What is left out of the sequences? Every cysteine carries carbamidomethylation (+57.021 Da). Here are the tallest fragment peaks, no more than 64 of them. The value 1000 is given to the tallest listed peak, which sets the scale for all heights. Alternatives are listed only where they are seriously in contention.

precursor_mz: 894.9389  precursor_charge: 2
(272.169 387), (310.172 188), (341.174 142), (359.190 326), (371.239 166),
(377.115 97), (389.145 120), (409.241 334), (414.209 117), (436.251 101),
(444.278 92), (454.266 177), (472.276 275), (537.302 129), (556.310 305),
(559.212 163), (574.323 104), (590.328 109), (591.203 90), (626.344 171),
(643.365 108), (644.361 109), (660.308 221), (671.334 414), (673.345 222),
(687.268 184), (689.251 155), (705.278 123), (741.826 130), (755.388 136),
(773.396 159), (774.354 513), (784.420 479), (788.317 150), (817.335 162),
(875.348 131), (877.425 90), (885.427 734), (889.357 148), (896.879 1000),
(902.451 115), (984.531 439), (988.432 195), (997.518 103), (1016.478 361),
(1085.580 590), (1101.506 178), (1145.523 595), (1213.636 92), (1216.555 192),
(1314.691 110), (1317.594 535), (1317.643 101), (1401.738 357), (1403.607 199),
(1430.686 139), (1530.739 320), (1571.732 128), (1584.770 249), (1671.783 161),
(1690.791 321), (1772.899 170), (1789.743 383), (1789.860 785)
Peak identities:
* 272.169 = y2
* 371.239 = y3
* 660.308 = y5
* 774.354 = y6
* 1016.478 = y8
* 1145.523 = y9
* 1216.555 = y10
* 1317.594 = y11
* 1430.686 = y12
* 359.190 = b4
* 472.276 = b5
* 644.361 = b7
* 773.396 = b8
* 902.451 = b9
* 1584.770 = y14-H2O
* 341.174 = b4-H2O
* 454.266 = b5-H2O
* 626.344 = b7-H2O
* 755.388 = b8-H2O
* 997.518 = b10-H2O
* 444.278 = a5
ID: SVATLTAEELNCEVPR
Posterior probability: 0.99
Formula: C74H125N21O28S
Share of listed intensity explained: 33%
Precursor neutral mass: 1787.863 Da
Residues whose order the peaks leave open: S1-T4, C12-E13, P15-R16
Probable second peptide in the scan: VCESTQTSIIDFVYK, 2+, precursor 895.44. Ions: y2 310.172, b3 389.145, y3 409.241, y4 556.310, y5 671.334, y6 784.420, y8 984.531, y9 1085.580, y10 1213.636, y11 1314.691, y14 1690.791

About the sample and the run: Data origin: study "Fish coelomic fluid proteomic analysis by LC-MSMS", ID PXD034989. For digestion, trypsin was used. The instrument in this experiment was timsTOF Pro.